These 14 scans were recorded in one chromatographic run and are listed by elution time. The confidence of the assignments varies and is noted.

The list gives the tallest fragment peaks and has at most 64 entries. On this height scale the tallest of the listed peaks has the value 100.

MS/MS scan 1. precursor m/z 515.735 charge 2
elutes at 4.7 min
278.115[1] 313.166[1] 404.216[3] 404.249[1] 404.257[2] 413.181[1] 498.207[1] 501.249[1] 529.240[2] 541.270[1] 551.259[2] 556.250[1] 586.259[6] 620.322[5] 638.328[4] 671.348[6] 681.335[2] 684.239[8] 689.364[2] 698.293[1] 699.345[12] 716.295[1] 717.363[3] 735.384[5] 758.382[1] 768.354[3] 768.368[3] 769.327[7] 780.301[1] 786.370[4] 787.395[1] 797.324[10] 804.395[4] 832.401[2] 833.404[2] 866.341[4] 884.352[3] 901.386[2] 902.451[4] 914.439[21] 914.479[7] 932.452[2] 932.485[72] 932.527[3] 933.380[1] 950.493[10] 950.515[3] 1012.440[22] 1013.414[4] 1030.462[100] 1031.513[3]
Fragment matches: y4 at 404.25, y6 at 620.32, b6 at 684.24, b7 at 797.32, b8 at 884.35, y7-H2O at 769.33, b3-H3PO4 at 313.17, b5-H3PO4 at 529.24, b6-H3PO4 at 586.26, b7-H3PO4 at 699.35, b7-NH3 at 780.30, b8-H3PO4 at 786.37, b8-H2O at 866.34, prec at 1030.46
Top hit: RSS(ph)SEGLSK
Conf.: tentative
Runners-up: RS(ph)SSEGLSK - doubtful
These differ only in where the modification sits.
Organism: Homo sapiens; Precursor neutral mass: 1029.455 Da

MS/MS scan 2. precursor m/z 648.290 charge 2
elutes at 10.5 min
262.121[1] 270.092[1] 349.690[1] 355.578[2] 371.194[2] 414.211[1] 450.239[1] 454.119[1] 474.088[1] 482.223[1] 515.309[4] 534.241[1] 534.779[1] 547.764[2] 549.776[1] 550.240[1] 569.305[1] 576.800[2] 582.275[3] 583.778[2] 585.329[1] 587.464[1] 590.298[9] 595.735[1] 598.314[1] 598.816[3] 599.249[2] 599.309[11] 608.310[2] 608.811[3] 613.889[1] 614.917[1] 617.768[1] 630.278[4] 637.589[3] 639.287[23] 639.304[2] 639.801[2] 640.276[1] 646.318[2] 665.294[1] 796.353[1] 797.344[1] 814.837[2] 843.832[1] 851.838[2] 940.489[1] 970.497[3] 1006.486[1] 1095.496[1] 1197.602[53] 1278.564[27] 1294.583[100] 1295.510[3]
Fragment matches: y4 at 515.31, y6 at 796.35, y9++ at 583.78, b3 at 371.19, y6-H3PO4++ at 349.69, y7-H3PO4++ at 414.21, y8-H3PO4 at 940.49, y9-H3PO4++ at 534.78, b4-H2O at 482.22, prec-H3PO4++ at 599.31, prec-H2O++ at 639.29
Top hit: EQLENS(ph)PSRR
Conf.: fairly confident
Molecular formula: C48H83N18O22P; Organism: Homo sapiens; Precursor neutral mass: 1294.565 Da

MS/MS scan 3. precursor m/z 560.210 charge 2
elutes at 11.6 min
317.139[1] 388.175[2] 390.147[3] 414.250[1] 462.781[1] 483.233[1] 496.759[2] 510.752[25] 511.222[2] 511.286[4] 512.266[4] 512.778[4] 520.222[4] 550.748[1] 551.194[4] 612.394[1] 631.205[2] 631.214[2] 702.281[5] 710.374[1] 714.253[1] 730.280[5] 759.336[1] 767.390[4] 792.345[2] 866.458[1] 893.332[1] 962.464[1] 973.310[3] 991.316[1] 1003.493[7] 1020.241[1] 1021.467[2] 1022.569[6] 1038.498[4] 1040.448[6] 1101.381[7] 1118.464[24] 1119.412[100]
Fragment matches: y2 at 390.15, b2 at 317.14, b3 at 388.18, b4 at 631.21, b5 at 730.28, b6 at 973.31, a5 at 702.28, prec-H3PO4++ at 511.22, prec-H2O++ at 551.19, prec at 1119.41
Top hit: RC(cam)AY(ph)VY(ph)K
Conf.: fairly confident
Molecular formula: C43H68N12O17P2S; Organism: Homo sapiens; Precursor neutral mass: 1118.405 Da

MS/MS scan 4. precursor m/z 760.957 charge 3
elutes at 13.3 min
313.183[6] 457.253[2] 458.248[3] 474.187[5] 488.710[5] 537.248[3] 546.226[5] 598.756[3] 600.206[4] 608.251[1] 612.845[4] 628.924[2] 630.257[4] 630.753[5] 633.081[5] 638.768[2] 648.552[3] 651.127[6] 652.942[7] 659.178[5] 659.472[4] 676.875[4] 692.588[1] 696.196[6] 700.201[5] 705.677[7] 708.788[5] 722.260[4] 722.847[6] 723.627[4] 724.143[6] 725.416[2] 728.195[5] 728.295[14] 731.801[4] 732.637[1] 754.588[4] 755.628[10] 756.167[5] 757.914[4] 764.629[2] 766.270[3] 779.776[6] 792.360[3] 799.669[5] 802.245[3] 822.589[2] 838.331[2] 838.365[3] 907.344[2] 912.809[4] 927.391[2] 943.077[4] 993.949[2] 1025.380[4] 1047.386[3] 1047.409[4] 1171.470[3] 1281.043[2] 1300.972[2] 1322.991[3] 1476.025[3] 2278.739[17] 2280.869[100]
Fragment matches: y4 at 457.25, y12++ at 638.77, y13++ at 722.26, y14++ at 779.78, b9 at 838.33, b18++ at 912.81, b20++ at 1025.38, y12-NH3++ at 630.26, b7-H2O at 608.25, b10-H3PO4 at 907.34, b12-H3PO4++ at 546.23, prec-H3PO4+++ at 728.30, y12-NH3++ M+1 at 630.75
Top hit: TSGGDHAPDS(ph)PSGENS(ph)PAPQGR
Conf.: fairly confident
Molecular formula: C84H131N29O42P2; Organism: Homo sapiens; Precursor neutral mass: 2279.849 Da

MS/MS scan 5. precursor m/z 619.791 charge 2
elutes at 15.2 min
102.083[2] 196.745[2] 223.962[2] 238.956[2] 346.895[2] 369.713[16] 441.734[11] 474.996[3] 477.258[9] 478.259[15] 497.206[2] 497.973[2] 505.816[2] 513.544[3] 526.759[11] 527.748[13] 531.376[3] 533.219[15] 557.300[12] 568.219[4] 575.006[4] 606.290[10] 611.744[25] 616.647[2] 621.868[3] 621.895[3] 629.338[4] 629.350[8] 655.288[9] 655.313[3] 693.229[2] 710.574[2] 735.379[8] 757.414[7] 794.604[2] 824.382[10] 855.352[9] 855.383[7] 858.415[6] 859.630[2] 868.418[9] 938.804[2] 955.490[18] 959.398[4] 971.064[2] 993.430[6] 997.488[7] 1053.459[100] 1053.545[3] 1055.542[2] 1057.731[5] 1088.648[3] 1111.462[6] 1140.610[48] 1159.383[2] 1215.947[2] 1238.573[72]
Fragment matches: y5 at 655.29, y7 at 855.35, y9 at 1053.46, b9 at 993.43, y5-H3PO4 at 557.30, y8-H3PO4 at 858.42, y9-H3PO4 at 955.49, prec at 1238.57
Top hit: GKPTEAS(ph)IEAR
Conf.: fairly confident
Molecular formula: C48H84N15O21P; Organism: Homo sapiens; Precursor neutral mass: 1237.567 Da

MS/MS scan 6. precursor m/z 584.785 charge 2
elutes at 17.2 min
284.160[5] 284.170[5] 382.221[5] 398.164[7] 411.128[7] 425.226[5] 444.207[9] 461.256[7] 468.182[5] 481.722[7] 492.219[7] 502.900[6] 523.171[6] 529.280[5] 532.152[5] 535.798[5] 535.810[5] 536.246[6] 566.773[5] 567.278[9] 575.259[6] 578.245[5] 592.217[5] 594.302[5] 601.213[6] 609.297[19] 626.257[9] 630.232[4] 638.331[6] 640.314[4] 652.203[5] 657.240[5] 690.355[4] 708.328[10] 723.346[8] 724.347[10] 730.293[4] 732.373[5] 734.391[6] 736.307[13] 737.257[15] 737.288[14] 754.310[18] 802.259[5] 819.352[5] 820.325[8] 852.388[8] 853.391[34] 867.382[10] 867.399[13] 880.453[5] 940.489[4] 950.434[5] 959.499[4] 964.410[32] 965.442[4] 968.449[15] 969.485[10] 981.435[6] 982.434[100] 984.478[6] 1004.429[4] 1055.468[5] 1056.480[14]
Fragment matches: y5 at 626.26, y6 at 754.31, y7 at 867.40, y8 at 968.45, y9 at 1055.47, y6-H2O at 736.31, y6-NH3 at 737.29, y8-H2O at 950.43, b3-H2O at 284.16, prec-H3PO4++ at 535.80
Top hit: LSTIQNS(ph)PTK
Conf.: leaning
Runners-up: LSTIQNSPT(ph)K - doubtful
These differ only in where the modification sits.
Organism: Homo sapiens; Precursor neutral mass: 1167.555 Da

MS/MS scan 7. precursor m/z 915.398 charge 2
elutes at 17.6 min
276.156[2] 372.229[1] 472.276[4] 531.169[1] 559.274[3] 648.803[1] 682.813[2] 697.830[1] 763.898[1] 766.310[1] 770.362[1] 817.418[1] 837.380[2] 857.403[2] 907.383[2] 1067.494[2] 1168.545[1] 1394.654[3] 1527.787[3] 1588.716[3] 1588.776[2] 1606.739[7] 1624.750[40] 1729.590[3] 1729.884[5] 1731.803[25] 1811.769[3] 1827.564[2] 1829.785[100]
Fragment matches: y4 at 372.23, y13++ at 682.81, y14++ at 766.31, prec at 1829.79
Top hit: LNAS(ph)PAAREEATS(ph)PGAK
Conf.: tentative
Runners-up: LNAS(ph)PAAREEAT(ph)SPGAK - doubtful
These differ only in where the modification sits.
Precursor neutral mass: 1828.781 Da

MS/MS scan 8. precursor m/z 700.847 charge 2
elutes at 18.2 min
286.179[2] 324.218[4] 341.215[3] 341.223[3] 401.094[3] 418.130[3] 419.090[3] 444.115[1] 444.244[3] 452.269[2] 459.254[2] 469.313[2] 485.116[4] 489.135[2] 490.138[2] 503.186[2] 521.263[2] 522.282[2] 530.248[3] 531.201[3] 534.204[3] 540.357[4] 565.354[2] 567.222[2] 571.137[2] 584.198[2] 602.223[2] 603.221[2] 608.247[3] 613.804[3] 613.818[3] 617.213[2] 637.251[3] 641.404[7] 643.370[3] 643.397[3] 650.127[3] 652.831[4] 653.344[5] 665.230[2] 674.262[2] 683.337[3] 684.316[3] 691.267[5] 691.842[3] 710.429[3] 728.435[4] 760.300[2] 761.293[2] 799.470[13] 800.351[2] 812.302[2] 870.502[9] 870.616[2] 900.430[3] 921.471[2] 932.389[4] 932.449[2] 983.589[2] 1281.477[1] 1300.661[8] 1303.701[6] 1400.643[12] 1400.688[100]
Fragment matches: y3 at 341.22, y4 at 469.31, y5 at 540.36, y6 at 641.40, y7 at 728.44, y8 at 799.47, y9 at 870.50, y10 at 983.59, y11++ at 613.82, b5 at 602.22, b7 at 760.30, b9 at 932.39, y7-H2O at 710.43, prec-H2O++ at 691.84, prec at 1400.69
Top hit: SSY(ph)IAASTAKPPK
Conf.: fairly confident
Runners-up: S(ph)SYIAASTAKPPK - doubtful
These differ only in where the modification sits.
Molecular formula: C59H98N15O22P; Organism: Homo sapiens; Precursor neutral mass: 1399.679 Da

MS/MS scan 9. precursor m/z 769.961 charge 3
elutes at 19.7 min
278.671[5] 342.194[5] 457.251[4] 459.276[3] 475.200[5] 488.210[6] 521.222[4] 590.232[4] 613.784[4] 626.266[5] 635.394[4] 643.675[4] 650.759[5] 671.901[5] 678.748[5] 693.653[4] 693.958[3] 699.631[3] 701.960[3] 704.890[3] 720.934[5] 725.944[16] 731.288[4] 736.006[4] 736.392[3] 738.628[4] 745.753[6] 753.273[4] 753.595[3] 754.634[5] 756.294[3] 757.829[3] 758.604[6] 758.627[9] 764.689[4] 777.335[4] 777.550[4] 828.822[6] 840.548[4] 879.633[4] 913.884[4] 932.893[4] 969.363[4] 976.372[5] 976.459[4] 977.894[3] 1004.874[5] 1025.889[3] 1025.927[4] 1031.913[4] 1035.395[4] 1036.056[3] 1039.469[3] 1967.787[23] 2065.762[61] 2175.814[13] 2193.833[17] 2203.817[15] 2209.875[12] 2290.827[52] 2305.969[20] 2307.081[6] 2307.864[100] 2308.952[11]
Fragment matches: y15++ at 976.37, y16++ at 1004.87, y17 at 2065.76, y18 at 2193.83, b9++ at 521.22, b18 at 2175.81, b12-H2O++ at 626.27, prec at 2307.86
Top hit: NQGGYDRYSGGNY(ph)RDNYDN
Conf.: tentative
Runners-up: NQGGYDRYSGGNYRDNY(ph)DN - doubtful; NQGGYDRY(ph)SGGNYRDNYDN - doubtful; NQGGY(ph)DRYSGGNYRDNYDN - doubtful
These differ only in where the modification sits.
Organism: Homo sapiens; Precursor neutral mass: 2306.861 Da

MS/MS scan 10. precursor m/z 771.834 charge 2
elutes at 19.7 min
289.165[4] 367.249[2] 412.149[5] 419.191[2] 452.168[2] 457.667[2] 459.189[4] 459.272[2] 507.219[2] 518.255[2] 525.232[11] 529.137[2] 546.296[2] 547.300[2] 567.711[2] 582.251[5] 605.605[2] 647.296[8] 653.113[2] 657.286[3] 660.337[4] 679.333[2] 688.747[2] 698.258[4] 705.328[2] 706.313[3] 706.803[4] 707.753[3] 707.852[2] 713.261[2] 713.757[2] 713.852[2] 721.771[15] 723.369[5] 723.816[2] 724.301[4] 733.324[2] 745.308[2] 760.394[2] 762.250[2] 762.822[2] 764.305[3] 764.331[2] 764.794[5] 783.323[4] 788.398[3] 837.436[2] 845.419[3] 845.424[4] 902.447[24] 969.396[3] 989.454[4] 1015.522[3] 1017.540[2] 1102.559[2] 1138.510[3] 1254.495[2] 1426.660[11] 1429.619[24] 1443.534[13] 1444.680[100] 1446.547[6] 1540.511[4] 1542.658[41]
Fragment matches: y3 at 289.17, y5 at 459.27, y6 at 546.30, y7 at 660.34, y8 at 788.40, y9 at 845.42, y10 at 902.45, y11 at 1015.52, y12 at 1102.56, b13 at 1254.50, y15-H2O++ at 679.33, b8-H3PO4 at 657.29, prec-H2O++ at 762.82, prec at 1542.66
Top hit: S(ph)SEGSLGGQNSGIGGR
Conf.: tentative
Runners-up: SS(ph)EGSLGGQNSGIGGR - doubtful; SSEGS(ph)LGGQNSGIGGR - doubtful
These differ only in where the modification sits.
Organism: Homo sapiens; Precursor neutral mass: 1541.653 Da

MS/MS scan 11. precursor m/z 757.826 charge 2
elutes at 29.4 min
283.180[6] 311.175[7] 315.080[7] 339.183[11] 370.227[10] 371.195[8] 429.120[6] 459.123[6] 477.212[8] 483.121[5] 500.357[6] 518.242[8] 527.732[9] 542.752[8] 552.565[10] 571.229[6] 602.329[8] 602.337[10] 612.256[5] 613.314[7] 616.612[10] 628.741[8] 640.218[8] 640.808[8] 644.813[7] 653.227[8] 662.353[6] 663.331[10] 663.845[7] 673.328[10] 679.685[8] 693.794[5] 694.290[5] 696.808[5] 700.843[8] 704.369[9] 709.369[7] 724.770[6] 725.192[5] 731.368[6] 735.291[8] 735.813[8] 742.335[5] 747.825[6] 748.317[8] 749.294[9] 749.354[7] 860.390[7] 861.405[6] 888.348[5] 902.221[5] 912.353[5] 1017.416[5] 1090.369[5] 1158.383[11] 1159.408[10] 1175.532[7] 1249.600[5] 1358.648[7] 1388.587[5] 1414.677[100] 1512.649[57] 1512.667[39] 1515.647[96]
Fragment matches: y5 at 602.33, y6 at 731.37, y11++ at 693.79, b10 at 1158.38, y9-H2O++ at 571.23, y10-H3PO4 at 1175.53, y10-NH3++ at 628.74, y11-H3PO4++ at 644.81, y12-H3PO4++ at 673.33, prec-NH3++ at 749.29, y11++ M+1 at 694.29
Top hit: AGLNC(cam)S(ph)TENMPIK
Conf.: leaning
Runners-up: AGLNC(cam)ST(ph)ENMPIK - doubtful
These differ only in where the modification sits.
Organism: Homo sapiens; Precursor neutral mass: 1513.637 Da

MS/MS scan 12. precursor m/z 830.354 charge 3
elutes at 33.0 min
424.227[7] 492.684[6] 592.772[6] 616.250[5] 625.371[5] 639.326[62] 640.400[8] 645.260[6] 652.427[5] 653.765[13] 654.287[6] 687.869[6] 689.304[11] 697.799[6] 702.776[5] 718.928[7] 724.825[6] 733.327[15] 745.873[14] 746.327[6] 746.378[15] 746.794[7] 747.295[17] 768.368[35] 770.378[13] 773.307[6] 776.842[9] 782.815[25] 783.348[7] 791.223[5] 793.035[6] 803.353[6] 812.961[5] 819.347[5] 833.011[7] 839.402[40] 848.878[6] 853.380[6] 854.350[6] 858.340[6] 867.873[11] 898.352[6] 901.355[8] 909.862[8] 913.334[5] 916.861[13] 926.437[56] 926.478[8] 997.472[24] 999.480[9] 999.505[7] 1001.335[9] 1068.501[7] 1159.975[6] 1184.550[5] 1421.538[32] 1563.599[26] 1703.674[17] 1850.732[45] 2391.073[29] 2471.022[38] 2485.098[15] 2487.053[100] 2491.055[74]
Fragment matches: y5 at 639.33, y6 at 768.37, y7 at 839.40, y8 at 926.44, y9 at 997.47, y10 at 1068.50, y14++ at 745.87, b12++ at 653.77, b13 at 1421.54, b14++ at 746.79, b15 at 1563.60, b18 at 1850.73, b9-H3PO4 at 901.36, b14-H3PO4++ at 697.80, b15-H3PO4++ at 733.33, b15-H2O++ at 773.31, b16-H3PO4++ at 776.84, b17-H2O at 1703.67, b18-H2O++ at 916.86, y14++ M+1 at 746.38
Top hit: TATC(cam)HSSSS(ph)PPIDAASAEPYGFR
Conf.: doubtful
Runners-up: T(ph)ATC(cam)HSSSSPPIDAASAEPYGFR - doubtful; TATC(cam)HS(ph)SSSPPIDAASAEPYGFR - doubtful; TATC(cam)HSS(ph)SSPPIDAASAEPYGFR - doubtful
These differ only in where the modification sits.
Precursor neutral mass: 2488.040 Da

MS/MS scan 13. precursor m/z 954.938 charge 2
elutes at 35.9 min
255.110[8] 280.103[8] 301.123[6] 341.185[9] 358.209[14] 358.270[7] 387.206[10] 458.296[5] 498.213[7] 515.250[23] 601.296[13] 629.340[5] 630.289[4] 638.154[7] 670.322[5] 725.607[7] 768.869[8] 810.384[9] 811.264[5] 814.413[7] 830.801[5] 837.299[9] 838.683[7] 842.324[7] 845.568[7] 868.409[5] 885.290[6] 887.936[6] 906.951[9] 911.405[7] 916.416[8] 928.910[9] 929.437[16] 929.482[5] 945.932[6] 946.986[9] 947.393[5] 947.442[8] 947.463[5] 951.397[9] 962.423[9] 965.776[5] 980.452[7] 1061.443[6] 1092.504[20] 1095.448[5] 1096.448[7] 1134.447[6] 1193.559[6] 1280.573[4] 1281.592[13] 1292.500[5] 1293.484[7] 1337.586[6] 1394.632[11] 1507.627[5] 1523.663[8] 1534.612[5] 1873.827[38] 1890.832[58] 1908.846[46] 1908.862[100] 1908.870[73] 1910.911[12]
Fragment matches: y4 at 458.30, y6 at 814.41, y7 at 929.44, y8 at 1092.50, y9 at 1193.56, y10 at 1280.57, y11 at 1394.63, y12 at 1523.66, b5 at 515.25, b10 at 1095.45, b3-H2O at 255.11, b5-NH3 at 498.21, b9-H2O at 962.42, b13-H2O at 1534.61, prec-H2O++ at 945.93, prec at 1908.86, b10 M+1 at 1096.45
Top hit: ASNLENSTYDLY(ph)TIPK
Conf.: confident
Molecular formula: C81H126N19O32P; Organism: Homo sapiens; Precursor neutral mass: 1907.861 Da

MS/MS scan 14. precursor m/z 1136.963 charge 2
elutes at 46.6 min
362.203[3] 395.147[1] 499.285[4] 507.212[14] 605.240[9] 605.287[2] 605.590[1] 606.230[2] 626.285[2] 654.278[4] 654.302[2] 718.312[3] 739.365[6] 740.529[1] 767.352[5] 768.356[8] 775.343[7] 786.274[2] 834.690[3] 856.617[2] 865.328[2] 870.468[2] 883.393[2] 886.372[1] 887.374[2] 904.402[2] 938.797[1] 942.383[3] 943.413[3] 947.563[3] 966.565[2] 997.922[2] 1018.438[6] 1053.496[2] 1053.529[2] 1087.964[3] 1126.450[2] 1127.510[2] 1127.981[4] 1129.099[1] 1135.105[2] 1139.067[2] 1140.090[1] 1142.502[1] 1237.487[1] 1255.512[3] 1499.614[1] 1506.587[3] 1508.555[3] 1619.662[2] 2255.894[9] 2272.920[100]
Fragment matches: y3 at 362.20, y4 at 605.24, y5 at 718.31, y6 at 775.34, y8 at 1018.44, y12 at 1506.59, y13 at 1619.66, y16++ at 997.92, b4 at 507.21, b5 at 654.28, b6 at 767.35, b9 at 1126.45, b10 at 1255.51, y7-NH3 at 886.37, b10-H2O at 1237.49, a5 at 626.29, prec-H3PO4++ at 1087.96, prec-H2O++ at 1127.98, prec at 2272.92
Top hit: DYLDFLDDEEDQGIY(ph)QSK
Conf.: confident
Molecular formula: C96H138N21O41P; Organism: Homo sapiens; Precursor neutral mass: 2271.911 Da

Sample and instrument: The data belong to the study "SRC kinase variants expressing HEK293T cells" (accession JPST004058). Sample origin: Homo sapiens. Experimental condition: strain: HEK293T; material: cell lysate; extract: TiO2 phosphopeptide enrichment. The digestion used trypsin.